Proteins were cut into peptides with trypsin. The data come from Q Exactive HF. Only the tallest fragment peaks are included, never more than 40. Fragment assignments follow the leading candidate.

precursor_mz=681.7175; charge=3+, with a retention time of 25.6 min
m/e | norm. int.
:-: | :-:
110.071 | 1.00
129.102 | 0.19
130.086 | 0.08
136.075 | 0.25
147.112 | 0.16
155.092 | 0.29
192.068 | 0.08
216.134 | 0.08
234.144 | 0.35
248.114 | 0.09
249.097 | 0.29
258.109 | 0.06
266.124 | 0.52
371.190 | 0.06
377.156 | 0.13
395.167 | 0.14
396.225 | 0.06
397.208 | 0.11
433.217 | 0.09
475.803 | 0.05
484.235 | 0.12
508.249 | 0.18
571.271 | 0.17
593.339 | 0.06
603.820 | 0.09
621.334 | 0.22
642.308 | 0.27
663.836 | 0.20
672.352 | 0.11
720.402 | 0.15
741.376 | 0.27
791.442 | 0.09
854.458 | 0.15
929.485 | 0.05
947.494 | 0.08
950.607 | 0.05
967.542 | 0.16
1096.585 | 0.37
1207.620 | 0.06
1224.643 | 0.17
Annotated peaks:
y1 +K 147.112
y9 950.607
y9++ 475.803
b8++ 433.217
y1-H2O 129.102
y1-NH3 130.086
immonium H 110.071
Plausible peptides:
#1 TGNRHDLAVEPPAPTVLKK - about even, 60%
Apparently also in the isolation window: HQELIVASSYSK [z=2] - y2 234.144, b2 266.124, b3 395.167, y3 397.208, b4 508.249, y5 571.271, b5 621.334, y6 642.308, b6 720.402, y7 741.376, b7 791.442, y8 854.458, y9 967.542, y10 1096.585, y11 1224.643